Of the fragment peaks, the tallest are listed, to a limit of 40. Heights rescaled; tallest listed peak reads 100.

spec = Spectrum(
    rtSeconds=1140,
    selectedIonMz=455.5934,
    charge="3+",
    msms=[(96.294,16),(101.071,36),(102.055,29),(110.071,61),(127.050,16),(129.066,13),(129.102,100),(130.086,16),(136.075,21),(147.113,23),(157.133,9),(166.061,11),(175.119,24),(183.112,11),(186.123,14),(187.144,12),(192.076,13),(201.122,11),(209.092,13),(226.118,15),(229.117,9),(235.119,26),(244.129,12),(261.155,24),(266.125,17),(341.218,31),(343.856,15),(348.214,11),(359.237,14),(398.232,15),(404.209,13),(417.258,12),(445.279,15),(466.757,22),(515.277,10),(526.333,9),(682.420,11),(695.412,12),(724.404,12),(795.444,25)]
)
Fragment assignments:
| m/z | ion |
|---|---|
| 147.11 | y1 |
| 261.16 | y2 |
| 445.28 | y4 |
| 129.07 | b1 |
| 266.13 | b2 |
| 404.21 | b8 2+ |
| 129.10 | y1-H2O |
| 130.09 | y1-NH3 |
| 244.13 | y2-NH3 |
| 101.07 | a1 |
| 110.07 | Imm-H |
Candidate: [Carbamidomethyl]-AHKPGSATIALNK 60%; else AH[Carbamidomethyl]KPGSATIALNK 25%
Localization is not certain.
Species: Escherichia coli

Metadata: This one is from Escherichia coli. Proteins were subjected to digestion with trypsin. Instrument: Q Exactive; fragmentation: HCD.